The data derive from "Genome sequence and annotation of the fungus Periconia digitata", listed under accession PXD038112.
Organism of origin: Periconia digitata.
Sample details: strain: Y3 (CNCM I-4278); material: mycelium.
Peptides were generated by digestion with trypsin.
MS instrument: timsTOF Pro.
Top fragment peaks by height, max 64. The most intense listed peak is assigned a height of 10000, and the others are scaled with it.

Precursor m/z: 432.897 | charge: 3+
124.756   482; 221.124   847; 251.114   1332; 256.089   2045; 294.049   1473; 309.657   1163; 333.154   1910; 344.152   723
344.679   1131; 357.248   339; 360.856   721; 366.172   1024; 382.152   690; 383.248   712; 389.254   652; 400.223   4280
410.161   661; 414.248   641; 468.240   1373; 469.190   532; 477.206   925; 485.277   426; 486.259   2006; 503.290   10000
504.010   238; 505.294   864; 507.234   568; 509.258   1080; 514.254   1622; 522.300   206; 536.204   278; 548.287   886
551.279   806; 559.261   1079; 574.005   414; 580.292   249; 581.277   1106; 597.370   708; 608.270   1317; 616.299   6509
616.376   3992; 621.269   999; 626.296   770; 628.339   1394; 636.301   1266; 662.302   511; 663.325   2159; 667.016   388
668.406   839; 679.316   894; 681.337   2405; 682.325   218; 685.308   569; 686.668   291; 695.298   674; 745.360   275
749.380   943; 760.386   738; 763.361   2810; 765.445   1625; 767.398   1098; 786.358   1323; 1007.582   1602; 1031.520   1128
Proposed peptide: TVHQNTINTIR (confidence 85%)
PTMs: none | Formula: C54H93N19O18 | Calculated mass: 1295.6946 Da | Intensity explained: 26% | Cleavages seen: 4 of 10 | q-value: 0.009 | Protein match: Actin-related protein 2/3 complex subunit (PDIGIT_LOCUS14867, A0A9W4UV15) | Location: 327-337 | Neutral mass: 1295.669 Da | Stretches of unproven order: T1-N5, T9-R11
Assigned peaks: 389.254 y3, 485.277 y4-H2O, 486.259 y4-NH3, 503.290 y4, 580.292 b5, 616.376 y5, 663.325 b6-H2O, 681.337 b6